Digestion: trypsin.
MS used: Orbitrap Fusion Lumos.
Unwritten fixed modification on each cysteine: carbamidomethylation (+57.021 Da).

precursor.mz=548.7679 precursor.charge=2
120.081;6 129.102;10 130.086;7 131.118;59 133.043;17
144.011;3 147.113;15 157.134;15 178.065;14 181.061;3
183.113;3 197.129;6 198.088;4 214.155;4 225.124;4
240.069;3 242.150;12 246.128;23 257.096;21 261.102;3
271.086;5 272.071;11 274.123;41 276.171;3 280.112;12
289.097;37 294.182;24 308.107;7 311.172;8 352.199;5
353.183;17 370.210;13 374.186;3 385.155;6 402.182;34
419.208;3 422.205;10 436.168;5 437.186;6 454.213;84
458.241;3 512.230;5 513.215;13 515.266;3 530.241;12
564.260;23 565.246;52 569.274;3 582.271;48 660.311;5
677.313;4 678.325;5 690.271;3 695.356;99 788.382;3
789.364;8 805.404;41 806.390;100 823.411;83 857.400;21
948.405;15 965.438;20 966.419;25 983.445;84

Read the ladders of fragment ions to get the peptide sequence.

The precursor is at m/z 548.7679, its charge is 2+, and its neutral mass is 1095.521 Da.

Beginning at water plus a proton (19.018), read the y ions from the C-terminus:
y1 147.113: +128.095 = K
y2 294.182: +147.069 = F
y3 454.213: +160.031 = C(+57.02)
y4 582.271: +128.058 = Q
y5 695.356: +113.085 = L/I
y6 823.411: +128.055 = Q
y7 983.445: +160.034 = C(+57.02)
Subtract the last y ion from the whole peptide (MH+): 113.08 = L/I

With a proton (1.007) as the starting point, the b ladder from the N-terminus reads:
b2 274.123: +273.116 = possibly C(+57.02) + L/I, or S + W
b3 402.182: +128.059 = Q
b4 515.266: +113.084 = L/I

The matched sequence, LCQLQCFK, has a theoretical mass of 1095.521 Da. The masses do not tell L from I, so that choice is not read from the ladders.

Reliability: 0.99
Annotated peaks: y1 +K (147.113), y2 +F (294.182), y3 +C (454.213), y4 +Q (582.271), y5 +L (695.356), y6 +Q (823.411), y7 +C (983.445), b2 +LC (274.123), b3 +Q (402.182), b4 +L (515.266), y1-18 (129.102), y1-17 (130.086), y2-18 (276.171), y3-17 (437.186), y4-18 (564.260), y4-17 (565.246), y5-17 (678.325), y6-17 (806.390), y7-17 (966.419), b3-17 (385.155), a2 (246.128), a3 (374.186), internal QL-28 (214.155), internal QL (242.150), internal CQ-28 (261.102), internal CF-28 (280.112), internal CQ (289.097), internal CF (308.107), internal QLQ (370.210), internal QCF (436.168), internal CQLQ (530.241), immonium F (120.081), immonium C(cam) (133.043)